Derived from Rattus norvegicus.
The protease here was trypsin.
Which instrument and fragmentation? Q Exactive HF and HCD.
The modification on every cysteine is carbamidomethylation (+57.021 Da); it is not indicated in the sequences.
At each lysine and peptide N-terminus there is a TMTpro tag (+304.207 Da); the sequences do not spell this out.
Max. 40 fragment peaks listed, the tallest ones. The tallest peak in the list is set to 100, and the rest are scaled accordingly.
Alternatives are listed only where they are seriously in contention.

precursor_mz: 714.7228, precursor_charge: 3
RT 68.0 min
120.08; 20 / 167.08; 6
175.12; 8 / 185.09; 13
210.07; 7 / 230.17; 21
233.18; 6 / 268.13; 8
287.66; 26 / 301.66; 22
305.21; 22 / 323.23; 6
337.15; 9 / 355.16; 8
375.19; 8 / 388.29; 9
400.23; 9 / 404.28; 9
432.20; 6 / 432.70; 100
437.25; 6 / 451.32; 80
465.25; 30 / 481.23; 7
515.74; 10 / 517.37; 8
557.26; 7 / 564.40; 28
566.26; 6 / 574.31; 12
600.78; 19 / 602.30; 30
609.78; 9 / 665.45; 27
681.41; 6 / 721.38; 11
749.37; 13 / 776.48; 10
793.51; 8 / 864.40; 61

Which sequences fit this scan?
CHFDPSTSLQTIK, firm, 99%

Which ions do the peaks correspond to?
y1 +K (451.32) | y2 +I (564.40) | y3 +T (665.45) | y4 +Q (793.51) | b1 +C (465.25) | b2 +H (602.30) | b2^2 (301.66) | b3 +F (749.37) | b3^2 (375.19) | b4 +D (864.40) | b4^2 (432.70) | b5^2 +P (481.23) | y4-NH3 (776.48) | b6-H2O^2 (515.74) | b7-H2O^2 (566.26) | b8-H2O^2 (609.78) | a1 (437.25) | a2 (574.31) | a3 (721.38) | int(PS-H2O) (167.08) | int(PS) (185.09) | immonium F (120.08) | cleaved tag (305.21)

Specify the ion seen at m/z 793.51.
The ion observed at m/z 793.51 is y4. It represents the last 4 residues (QTIK), charge 1+.

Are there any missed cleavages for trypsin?
Count: 0.

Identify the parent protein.
Betaine--homocysteine S-methyltransferase 1 (Bhmt, O09171), residues 217 to 229 (shared; other genes: 1).

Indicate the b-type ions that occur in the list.
b1, b2, b3, b4 and b5.